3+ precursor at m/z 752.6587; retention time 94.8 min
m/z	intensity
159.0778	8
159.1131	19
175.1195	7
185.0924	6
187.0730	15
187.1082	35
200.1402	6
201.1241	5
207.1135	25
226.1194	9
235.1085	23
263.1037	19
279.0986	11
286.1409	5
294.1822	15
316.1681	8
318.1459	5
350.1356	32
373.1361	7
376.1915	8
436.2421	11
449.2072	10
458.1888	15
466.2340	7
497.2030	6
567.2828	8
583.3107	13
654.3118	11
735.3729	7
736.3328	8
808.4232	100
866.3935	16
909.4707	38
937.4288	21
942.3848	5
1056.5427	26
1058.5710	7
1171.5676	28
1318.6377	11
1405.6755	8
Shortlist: {"ADADYTSFAYDVADPSTGDFK": "99%"}
Formula: C100H138N22O38 | Monoisotopic mass: 2254.9542 Da | Bonds covered: 10 of 20 | Protein's organism: Bombyx mori | Observed mass: 2254.954 Da
What each peak is: 159.08 is a2, 187.07 is b2, 286.14 is internal-DVA, 294.18 is y2, 350.14 is internal-ADY, 373.14 is b4, 376.19 is y7(2+), 449.21 is y4-NH3, 458.19 is internal-PSTGD, 466.23 is y4, 497.20 is internal-FAYD, 567.28 is y5, 654.31 is y6, 866.39 is y8, 937.43 is y9, 942.38 is b9
Likely interfering peptide: VSFDFTPQFSTTK (2+, m/z 752.87): 187.11 is b2, 436.24 is y4, 583.31 is y5, 808.42 is y7, 909.47 is y8, 1056.54 is y9, 1171.57 is y10, 1318.64 is y11, 1405.68 is y12

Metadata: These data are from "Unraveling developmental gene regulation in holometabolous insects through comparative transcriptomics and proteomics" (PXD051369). The material is from Bombyx mori. Sample details: material: whole animal; time: pupa, day 3 post-pupation; stage: pupa. Cleaved with trypsin. Instrument and fragmentation method: Orbitrap Exploris 480, HCD.